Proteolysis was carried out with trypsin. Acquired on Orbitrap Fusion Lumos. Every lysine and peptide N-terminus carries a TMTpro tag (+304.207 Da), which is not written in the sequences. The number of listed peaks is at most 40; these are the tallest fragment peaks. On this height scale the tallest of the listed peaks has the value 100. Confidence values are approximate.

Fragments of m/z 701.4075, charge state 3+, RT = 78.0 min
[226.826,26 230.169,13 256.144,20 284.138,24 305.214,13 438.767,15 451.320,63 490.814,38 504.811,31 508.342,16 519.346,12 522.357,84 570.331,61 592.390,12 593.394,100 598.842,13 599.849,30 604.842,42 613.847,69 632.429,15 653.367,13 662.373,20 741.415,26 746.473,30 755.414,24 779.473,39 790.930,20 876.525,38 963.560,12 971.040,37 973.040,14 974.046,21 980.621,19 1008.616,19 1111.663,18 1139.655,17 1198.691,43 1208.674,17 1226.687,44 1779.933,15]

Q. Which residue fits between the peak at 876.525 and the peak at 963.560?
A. The difference is 87.035, which corresponds to serine (S), residue mass 87.032.

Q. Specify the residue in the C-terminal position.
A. K, that is, lysine.

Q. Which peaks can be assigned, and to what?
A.
451.320  y1
522.357  y2
593.394  y3
779.473  y4
876.525  y5
438.767  y5²⁺
963.560  y6
1008.616  b6
504.811  b6²⁺
1139.655  b7
570.331  b7²⁺
1226.687  b8
613.847  b8²⁺
662.373  b9²⁺
755.414  b10²⁺
790.930  b11²⁺
1208.674  b8-H2O
604.842  b8-H2O²⁺
653.367  b9-H2O²⁺
980.621  a6
1111.663  a7
1198.691  a8
256.144  int(PW-CO)
284.138  int(PW)
305.214  tag ion

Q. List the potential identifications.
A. RYLGTIMSPWAAK - 0.99